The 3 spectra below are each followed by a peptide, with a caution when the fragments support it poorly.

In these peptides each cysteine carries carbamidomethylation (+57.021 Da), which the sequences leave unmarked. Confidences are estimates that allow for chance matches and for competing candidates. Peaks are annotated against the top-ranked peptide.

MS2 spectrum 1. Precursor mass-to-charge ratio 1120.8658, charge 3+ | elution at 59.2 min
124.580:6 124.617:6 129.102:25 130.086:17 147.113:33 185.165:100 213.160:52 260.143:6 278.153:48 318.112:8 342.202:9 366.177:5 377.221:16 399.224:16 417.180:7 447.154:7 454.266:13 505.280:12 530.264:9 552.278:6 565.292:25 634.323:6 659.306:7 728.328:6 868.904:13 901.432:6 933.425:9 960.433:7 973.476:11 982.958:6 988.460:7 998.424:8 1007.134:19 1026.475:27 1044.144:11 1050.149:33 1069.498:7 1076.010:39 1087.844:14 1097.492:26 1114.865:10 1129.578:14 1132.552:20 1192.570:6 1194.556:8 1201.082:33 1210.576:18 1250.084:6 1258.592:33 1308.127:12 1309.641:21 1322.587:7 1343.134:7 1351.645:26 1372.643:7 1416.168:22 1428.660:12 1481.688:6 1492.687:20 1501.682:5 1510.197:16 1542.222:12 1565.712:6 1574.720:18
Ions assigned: {"147.11": "y1 +K", "278.15": "y2 +M", "377.22": "y3 +V", "505.28": "y4 +Q", "634.32": "y5 +E", "973.48": "y8 +PNQ", "1129.58": "y9 +R", "565.29": "y9++", "868.90": "y14++", "933.43": "y15++ +E", "982.96": "y16++ +V", "1026.48": "y17++ +S", "1076.01": "y18++ +V", "1132.55": "y19++ +I", "1201.08": "y20++ +H", "1258.59": "y21++ +D", "1308.13": "y22++ +V", "1351.65": "y23++ +S", "1416.17": "y24++ +E", "1481.69": "y25++ +M", "1510.20": "y26++ +G", "1007.13": "y26+++", "1574.72": "y27++ +E", "1050.15": "y27+++", "1087.84": "y28+++ +I", "213.16": "b2 +VI", "342.20": "b3 +E", "399.22": "b4 +G", "530.26": "b5 +M", "659.31": "b6 +E", "960.43": "b9 +SVD", "1097.49": "b10 +H", "1210.58": "b11 +I", "1309.64": "b12 +V", "1194.56": "b21++", "1428.66": "b25++", "1492.69": "b26++ +Q", "1542.22": "b27++ +V", "129.10": "y1-H2O", "130.09": "y1-NH3", "260.14": "y2-H2O", "1250.08": "y21-NH3++", "1343.13": "y23-NH3++", "1501.68": "y26-NH3++", "1565.71": "y27-H2O++", "728.33": "b7-H2O", "1192.57": "b11-H2O", "185.17": "a2", "1069.50": "a10", "1114.87": "precursor-H2O+++", "318.11": "internal EGM", "366.18": "internal DHI", "447.15": "internal EGME"}
Proposed peptide: VIEGMESVDHIVSVESNYQDRPNQEQVMK
Conf.: confident, 99%
Competing matches: none

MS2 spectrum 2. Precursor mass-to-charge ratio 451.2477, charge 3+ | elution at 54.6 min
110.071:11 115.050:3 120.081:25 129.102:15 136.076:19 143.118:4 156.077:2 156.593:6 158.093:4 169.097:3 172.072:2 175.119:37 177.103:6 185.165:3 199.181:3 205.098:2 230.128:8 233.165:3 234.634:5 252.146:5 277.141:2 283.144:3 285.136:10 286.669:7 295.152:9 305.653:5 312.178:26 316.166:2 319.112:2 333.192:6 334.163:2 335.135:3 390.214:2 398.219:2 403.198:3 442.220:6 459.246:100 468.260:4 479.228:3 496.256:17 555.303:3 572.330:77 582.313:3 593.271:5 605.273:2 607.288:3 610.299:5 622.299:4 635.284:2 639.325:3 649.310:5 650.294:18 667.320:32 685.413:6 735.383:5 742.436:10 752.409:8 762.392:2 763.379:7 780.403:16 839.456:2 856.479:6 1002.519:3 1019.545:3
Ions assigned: {"175.12": "y1 +R", "312.18": "y2 +H", "156.59": "y2++", "459.25": "y3 +F", "230.13": "y3++", "572.33": "y4 +I", "286.67": "y4++", "685.41": "y5 +L", "742.44": "y6 +G", "856.48": "y7 +N", "1019.55": "y8 +Y", "333.19": "b3 +KGF", "496.26": "b4 +Y", "610.30": "b5 +N", "305.65": "b5++", "667.32": "b6 +G", "334.16": "b6++", "780.40": "b7 +L", "158.09": "y1-NH3", "295.15": "y2-NH3", "442.22": "y3-NH3", "555.30": "y4-NH3", "839.46": "y7-NH3", "1002.52": "y8-NH3", "169.10": "b2-NH3", "316.17": "b3-NH3", "479.23": "b4-NH3", "593.27": "b5-NH3", "649.31": "b6-H2O", "650.29": "b6-NH3", "762.39": "b7-H2O", "763.38": "b7-NH3", "468.26": "a4", "639.33": "a6", "752.41": "a7", "172.07": "internal NG", "177.10": "internal GF-CO", "205.10": "internal GF", "285.14": "internal FH", "335.14": "internal YNG", "398.22": "internal IFH", "110.07": "imm H", "120.08": "imm F", "136.08": "imm Y"}
Proposed peptide: KGFYNGLIFHR
Conf.: confident, 99%
Competing matches: none

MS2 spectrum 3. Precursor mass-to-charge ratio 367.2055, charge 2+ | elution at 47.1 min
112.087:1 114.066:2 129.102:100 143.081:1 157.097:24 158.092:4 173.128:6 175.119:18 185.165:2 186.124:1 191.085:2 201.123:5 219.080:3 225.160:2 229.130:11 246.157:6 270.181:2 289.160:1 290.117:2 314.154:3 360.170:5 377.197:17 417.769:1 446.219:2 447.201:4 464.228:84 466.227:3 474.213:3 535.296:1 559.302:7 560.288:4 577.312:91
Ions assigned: {"175.12": "y1 +R", "246.16": "y2 +A", "377.20": "y3 +M", "464.23": "y4 +S", "577.31": "y5 +L", "289.16": "y5++", "157.10": "b2 +GV", "270.18": "b3 +L", "158.09": "y1-NH3", "229.13": "y2-NH3", "360.17": "y3-NH3", "446.22": "y4-H2O", "447.20": "y4-NH3", "560.29": "y5-NH3", "129.10": "a2", "173.13": "internal LS-CO", "191.09": "internal SM-CO", "201.12": "internal LS", "219.08": "internal SM", "290.12": "internal SMA", "112.09": "imm R-NH3"}
Proposed peptide: GVLSMAR
Conf.: tentative, 60%
Competing matches: GVISMAR, doubtful, 35%
I/L variants: identical fragment masses.

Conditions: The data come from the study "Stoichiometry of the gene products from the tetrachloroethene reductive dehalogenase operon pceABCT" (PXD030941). The sample analysed here came from Dehalobacter restrictus. Sonication lysis, ultracentrifugation into soluble and membrane fractions, RapiGest, reduction/alkylation, Trypsin/LysC digestion, C18 stage tip; nanoLC C18 150 min gradient on Orbitrap Exploris 480, DDA top10 HCD. Cleavage enzyme: trypsin. These are HCD spectra acquired on Orbitrap Exploris 480.